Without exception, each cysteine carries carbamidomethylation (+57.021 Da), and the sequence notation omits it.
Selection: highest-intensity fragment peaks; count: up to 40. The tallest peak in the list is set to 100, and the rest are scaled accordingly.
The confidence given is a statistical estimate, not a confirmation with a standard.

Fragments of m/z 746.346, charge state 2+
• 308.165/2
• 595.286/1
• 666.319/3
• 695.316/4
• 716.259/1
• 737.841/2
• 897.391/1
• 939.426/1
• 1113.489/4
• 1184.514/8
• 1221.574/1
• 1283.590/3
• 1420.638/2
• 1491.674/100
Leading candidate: AHVASEACINEYK
Conf.: 0.99
PTMs: only the fixed ones | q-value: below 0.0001 | Order not fixed by the main ion series: S5-E6, C8-I9, N10-K13
Ion assignments:
595.286	b6
666.319	b7
737.841	p-17^2+
939.426	b9
1113.489	y9
1184.514	y10
1283.590	y11
1420.638	y12

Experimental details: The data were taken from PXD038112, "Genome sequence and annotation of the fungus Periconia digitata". This sample is of Periconia digitata origin. Experimental condition: strain: Y3 (CNCM I-4278); material: mycelium. Proteolytic enzyme: trypsin. Acquisition was done on timsTOF Pro.